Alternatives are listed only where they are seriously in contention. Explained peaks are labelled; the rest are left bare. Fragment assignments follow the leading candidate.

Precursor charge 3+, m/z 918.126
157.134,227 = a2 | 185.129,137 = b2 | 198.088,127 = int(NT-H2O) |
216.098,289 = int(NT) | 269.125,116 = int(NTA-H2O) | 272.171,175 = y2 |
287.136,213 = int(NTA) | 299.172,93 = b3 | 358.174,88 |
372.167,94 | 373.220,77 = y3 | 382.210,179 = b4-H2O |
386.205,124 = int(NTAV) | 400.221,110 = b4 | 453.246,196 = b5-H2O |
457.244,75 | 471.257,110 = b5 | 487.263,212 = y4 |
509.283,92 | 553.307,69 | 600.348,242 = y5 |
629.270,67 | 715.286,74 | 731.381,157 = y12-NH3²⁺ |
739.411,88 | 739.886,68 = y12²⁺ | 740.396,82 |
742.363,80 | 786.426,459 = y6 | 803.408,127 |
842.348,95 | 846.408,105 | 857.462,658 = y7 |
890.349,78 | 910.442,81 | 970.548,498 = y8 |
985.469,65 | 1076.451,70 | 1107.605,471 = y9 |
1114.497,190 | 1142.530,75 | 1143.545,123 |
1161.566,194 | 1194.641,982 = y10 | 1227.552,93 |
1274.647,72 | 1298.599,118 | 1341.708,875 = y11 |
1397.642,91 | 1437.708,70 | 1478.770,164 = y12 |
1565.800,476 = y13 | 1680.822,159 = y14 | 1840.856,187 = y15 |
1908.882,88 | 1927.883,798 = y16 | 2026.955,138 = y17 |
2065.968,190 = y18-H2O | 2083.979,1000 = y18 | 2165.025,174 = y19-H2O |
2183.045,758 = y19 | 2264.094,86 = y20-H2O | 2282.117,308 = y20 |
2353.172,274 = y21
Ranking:
1. AINTAVVGVSC(cam)DSHFSHLAWINTPR (confident, 99%)
PTMs: carbamidomethylation on C11; Elemental formula: C121H186N36O36S; Calculated monoisotopic mass: 2751.3551 Da; Intensity explained: 82%; Cleavages seen: 22 of 24; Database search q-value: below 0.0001; From protein: thioredoxin-dependent peroxiredoxin (g.38126, A0A1B6FW33)
Further peaks fit a co-eluting peptide: AYHEQLSVGEITNAC(cam)FEPANQM(ox)VK, charge 3, m/z 918.09; its peaks: b3 372.167, b5 629.270, y7 803.408, b9 985.469

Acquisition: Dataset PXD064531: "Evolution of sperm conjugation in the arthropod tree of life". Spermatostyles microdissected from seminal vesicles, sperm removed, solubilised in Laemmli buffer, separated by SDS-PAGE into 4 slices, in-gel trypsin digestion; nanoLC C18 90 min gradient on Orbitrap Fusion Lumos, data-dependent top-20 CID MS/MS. Recorded for this sample: organism: Cuerna striata; material: spermatostyles (pooled from several males); extract: SDS-PAGE gel slice, in-gel tryptic digest; fraction: gel slice 3. Proteins were proteolysed with trypsin. Mass spectrometer used: Orbitrap Fusion Lumos.